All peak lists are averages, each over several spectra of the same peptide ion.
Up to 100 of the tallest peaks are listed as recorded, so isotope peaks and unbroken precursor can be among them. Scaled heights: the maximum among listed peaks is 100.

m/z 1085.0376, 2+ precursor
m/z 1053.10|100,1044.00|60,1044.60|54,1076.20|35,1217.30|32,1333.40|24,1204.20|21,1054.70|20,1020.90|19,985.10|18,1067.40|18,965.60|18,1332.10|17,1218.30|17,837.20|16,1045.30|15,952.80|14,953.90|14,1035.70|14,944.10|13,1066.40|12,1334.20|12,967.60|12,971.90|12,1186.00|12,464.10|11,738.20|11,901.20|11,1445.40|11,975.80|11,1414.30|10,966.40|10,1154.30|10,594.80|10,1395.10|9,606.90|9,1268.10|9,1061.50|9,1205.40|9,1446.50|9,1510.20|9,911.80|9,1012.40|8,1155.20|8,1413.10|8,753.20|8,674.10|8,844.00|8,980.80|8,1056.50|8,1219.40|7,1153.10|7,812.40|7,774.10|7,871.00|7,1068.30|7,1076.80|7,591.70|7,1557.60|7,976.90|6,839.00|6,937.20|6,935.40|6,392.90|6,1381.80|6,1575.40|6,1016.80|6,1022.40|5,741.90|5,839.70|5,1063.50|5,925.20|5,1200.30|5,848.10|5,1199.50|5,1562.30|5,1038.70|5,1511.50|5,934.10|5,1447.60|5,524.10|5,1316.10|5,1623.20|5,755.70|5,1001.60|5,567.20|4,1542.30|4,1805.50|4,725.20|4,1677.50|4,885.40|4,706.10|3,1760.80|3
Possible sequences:
1. EAPLAIELDHDKVMNM[Oxidation]QAK	medium, 65%
2. EAPLAIELDHDKVM[Oxidation]NMQAK	very low, 35%
Peaks accounted for for the leading candidate: 1076.20 -> precursor-H2O²⁺; 1217.30 -> y(10); 1204.20 -> b(11); 985.10 -> y(17)²⁺; 1218.30 -> y(10) 13C; 837.20 -> y(7) or b(8); 464.10 -> b(5)-H2O; 738.20 -> y(6); 1445.40 -> y(12); 606.90 -> y(5); 1446.50 -> y(12) 13C; 1557.60 -> y(13)-NH3; 392.90 -> b(4)-H2O; 1200.30 -> y(10)-NH3; 1199.50 -> y(10)-H2O; 567.20 -> a(6); 706.10 -> b(7)-H2O

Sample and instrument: The sample derives from Escherichia coli. MS/MS fragmentation: CID. Fragment masses are of low resolution, good to about 0.5 m/z.